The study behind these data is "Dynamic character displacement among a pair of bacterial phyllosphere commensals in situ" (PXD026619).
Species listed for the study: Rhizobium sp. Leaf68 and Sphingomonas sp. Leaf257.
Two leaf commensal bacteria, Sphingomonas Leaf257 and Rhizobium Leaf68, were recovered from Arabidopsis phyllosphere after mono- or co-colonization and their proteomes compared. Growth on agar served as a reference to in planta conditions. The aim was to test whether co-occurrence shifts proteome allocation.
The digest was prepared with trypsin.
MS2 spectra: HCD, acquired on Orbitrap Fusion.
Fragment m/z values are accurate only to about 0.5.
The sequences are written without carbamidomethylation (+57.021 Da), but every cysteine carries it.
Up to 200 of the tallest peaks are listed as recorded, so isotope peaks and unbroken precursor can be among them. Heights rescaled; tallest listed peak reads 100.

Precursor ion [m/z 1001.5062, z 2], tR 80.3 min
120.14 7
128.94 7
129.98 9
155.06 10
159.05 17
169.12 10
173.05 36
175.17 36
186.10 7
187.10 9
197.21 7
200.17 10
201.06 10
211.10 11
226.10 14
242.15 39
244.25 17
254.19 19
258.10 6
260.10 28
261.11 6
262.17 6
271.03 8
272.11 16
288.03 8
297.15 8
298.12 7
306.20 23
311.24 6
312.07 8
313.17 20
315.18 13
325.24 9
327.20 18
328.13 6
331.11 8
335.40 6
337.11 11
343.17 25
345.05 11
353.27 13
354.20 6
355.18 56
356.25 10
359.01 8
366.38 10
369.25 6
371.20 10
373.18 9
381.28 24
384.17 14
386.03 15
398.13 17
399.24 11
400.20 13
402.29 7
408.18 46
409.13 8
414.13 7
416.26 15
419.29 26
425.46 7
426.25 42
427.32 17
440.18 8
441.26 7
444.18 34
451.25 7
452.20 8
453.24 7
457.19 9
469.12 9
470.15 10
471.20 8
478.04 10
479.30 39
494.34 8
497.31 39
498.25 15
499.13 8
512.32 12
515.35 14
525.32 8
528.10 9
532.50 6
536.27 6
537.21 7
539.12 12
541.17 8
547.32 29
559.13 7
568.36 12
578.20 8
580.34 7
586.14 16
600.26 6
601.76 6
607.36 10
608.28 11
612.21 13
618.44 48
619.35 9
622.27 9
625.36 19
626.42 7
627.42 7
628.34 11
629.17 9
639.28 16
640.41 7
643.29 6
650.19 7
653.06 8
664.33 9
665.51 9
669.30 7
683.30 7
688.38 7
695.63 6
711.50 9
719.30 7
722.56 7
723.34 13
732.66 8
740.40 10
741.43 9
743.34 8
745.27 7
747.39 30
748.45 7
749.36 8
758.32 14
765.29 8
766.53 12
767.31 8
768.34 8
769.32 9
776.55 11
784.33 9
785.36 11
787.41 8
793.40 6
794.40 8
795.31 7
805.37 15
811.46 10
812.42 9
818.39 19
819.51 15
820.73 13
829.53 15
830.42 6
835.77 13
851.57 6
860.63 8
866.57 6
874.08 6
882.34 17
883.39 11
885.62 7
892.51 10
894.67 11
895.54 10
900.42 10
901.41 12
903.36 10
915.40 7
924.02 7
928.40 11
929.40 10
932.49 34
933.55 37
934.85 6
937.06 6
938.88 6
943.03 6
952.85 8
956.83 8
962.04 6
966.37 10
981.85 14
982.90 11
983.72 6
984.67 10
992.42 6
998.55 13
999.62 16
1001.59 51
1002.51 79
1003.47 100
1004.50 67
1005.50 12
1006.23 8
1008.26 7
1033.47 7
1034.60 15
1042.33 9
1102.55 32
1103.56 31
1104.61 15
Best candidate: TASLAAQDAAVANAEAQLMR
Match probability: 99%
Precursor error: +1.5 ppm
Bond coverage: 16 of 19
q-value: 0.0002
Order not fixed by the main ion series: T1-A2, V11-A12
Peak labels: 155.06 (b2-H2O) | 173.05 (b2) | 175.17 (y1) | 242.15 (b3-H2O) | 260.10 (b3) | 306.20 (y2) | 355.18 (b4-H2O) | 356.25 (b4-H2O isotope) | 373.18 (b4) | 416.26 (a5) | 419.29 (y3) | 426.25 (b5-H2O) | 427.32 (b5-H2O isotope) | 444.18 (b5) | 497.31 (b6-H2O) | 498.25 (b6-H2O isotope) | 515.35 (b6) | 547.32 (y4) | 618.44 (y5) | 619.35 (y5 isotope) | 625.36 (b7-H2O) | 643.29 (b7) | 740.40 (b8-H2O) | 747.39 (y6) | 748.45 (y6 isotope) | 758.32 (b8) | 818.39 (y7) | 900.42 (b10) | 932.49 (y8) | 1102.55 (y10)